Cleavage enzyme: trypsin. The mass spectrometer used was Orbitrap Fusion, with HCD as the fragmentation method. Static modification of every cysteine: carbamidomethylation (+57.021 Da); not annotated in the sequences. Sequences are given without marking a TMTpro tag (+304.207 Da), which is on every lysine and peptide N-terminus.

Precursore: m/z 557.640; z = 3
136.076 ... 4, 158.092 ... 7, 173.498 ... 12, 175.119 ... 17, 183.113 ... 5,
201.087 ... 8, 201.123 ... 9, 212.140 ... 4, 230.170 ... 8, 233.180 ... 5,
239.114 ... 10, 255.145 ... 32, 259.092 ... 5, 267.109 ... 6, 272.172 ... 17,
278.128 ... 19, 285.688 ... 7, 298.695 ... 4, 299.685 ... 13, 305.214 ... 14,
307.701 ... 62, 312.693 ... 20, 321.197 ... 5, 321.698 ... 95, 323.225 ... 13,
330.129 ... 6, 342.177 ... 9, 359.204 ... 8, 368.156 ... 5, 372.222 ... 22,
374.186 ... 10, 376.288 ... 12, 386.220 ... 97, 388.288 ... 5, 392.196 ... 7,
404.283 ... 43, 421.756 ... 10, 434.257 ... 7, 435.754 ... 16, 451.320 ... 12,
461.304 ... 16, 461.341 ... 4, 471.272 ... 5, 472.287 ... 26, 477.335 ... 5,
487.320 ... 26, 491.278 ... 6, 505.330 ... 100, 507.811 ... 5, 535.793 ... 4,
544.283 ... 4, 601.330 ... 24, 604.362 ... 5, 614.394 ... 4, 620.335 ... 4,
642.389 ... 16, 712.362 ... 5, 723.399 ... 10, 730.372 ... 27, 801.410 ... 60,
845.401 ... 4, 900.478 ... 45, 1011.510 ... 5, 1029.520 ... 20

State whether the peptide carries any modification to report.
No modification to report.

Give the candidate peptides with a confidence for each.
VTHEVAEELSPR
Confidence in the match: 99%

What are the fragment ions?
158.092 y1-NH3, 175.119 y1, 183.113 LS-H2O internal, 201.087 AE internal, 201.123 LS internal, 239.114 TH internal, 255.145 y2-NH3, 259.092 EE internal, 267.109 HE internal, 272.172 y2, 305.214 whole tag, 312.693 b3-H2O++, 321.698 b3++, 330.129 AEE internal, 342.177 y3-NH3, 359.204 y3, 368.156 THE internal, 376.288 a1, 386.220 b4++, 404.283 b1, 435.754 b5++, 471.272 b6++, 472.287 y4, 477.335 a2, 487.320 b2-H2O, 505.330 b2, 535.793 b7++, 601.330 y5, 614.394 a3, 642.389 b3, 712.362 y6-H2O, 730.372 y6, 801.410 y7, 900.478 y8, 1011.510 y9-H2O, 1029.520 y9

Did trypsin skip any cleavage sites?
None were missed.

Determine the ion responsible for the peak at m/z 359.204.
That's y3 at m/z 359.204, in other words the last 3 residues (SPR), charge 1+.

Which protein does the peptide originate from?
Inactive tyrosine-protein kinase PEAK1 (Peak1, D4A563), residues 1039 to 1050.